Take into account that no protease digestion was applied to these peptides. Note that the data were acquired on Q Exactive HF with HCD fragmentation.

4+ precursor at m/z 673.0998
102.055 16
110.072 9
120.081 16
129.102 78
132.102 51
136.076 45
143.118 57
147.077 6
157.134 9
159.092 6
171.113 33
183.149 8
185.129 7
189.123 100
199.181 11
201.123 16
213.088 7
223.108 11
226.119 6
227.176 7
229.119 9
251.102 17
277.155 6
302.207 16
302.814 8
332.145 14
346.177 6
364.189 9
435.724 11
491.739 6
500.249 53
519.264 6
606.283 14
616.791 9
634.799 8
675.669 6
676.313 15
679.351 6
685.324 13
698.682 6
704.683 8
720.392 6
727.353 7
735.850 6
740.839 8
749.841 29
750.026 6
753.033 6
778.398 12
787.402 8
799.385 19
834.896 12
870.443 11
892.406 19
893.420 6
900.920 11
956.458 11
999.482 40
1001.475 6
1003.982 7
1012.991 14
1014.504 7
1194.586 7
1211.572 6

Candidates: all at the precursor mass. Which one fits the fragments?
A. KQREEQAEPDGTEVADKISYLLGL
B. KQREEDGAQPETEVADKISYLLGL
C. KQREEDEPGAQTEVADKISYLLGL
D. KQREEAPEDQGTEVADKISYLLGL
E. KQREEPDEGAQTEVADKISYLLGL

A - KQREEQAEPDGTEVADKISYLLGL. Series b and y, matched ions: 20 for A, 14 for B, 14 for C, 16 for D and 14 for E.

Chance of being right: 99%
Identified fragments: 189.123 y2; 500.249 b8 2+; 132.102 y1; 136.076 immonium Y; 999.482 b8; 171.113 y2-H2O; 749.841 b13 2+; 799.385 b14 2+; 892.406 b16 2+; 251.102 internal SY; 120.081 b2-H2O 2+; 201.123 internal IS; 102.055 immonium E; 302.207 y3; 676.313 b12-H2O 2+; 1012.991 b18 2+; 606.283 b10 2+; 685.324 b12 2+; 834.896 b15 2+; 956.458 b17 2+; 223.108 internal SY-CO; 435.724 b7 2+; 199.181 internal LL-CO; 870.443 b7; 364.189 internal ISY; 229.119 internal EV; 634.799 b11 2+; 704.683 b19 3+; 740.839 b13-H2O 2+; 213.088 internal PD; 1194.586 b21 2+; 1003.982 b18-H2O 2+; 227.176 internal LL; 675.669 b18 3+; 346.177 internal ISY-H2O; 1211.572 b10; 491.739 b8-NH3 2+; 277.155 internal YL